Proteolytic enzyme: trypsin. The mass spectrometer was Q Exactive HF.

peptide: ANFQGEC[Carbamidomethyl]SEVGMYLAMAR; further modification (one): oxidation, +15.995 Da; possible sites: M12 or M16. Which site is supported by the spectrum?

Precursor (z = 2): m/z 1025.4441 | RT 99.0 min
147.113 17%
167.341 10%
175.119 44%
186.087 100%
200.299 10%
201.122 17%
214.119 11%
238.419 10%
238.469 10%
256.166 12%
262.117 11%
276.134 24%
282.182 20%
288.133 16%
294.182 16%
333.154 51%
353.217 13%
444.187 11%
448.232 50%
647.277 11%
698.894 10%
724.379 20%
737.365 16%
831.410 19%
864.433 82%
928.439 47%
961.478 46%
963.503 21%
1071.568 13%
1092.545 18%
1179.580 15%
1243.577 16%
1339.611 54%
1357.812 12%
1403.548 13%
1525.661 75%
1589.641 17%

y4 at 448.232 and y6 at 724.379 will fit M12 but will not fit M16. The modification is placed on M12, which gives ANFQGEC[Carbamidomethyl]SEVGM[Oxidation]YLAMAR.

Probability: 0.99
Marked peaks: 175.12 [y1], 186.09 [b2], 333.15 [b3], 444.19 [b4-NH3], 448.23 [y4], 647.28 [b6], 724.38 [y6], 864.43 [y8-CH4SO], 928.44 [y8], 963.50 [y9-CH4SO], 1092.55 [y10-CH4SO], 1179.58 [y11-CH4SO], 1243.58 [y11], 1339.61 [y12-CH4SO], 1525.66 [y14-CH4SO]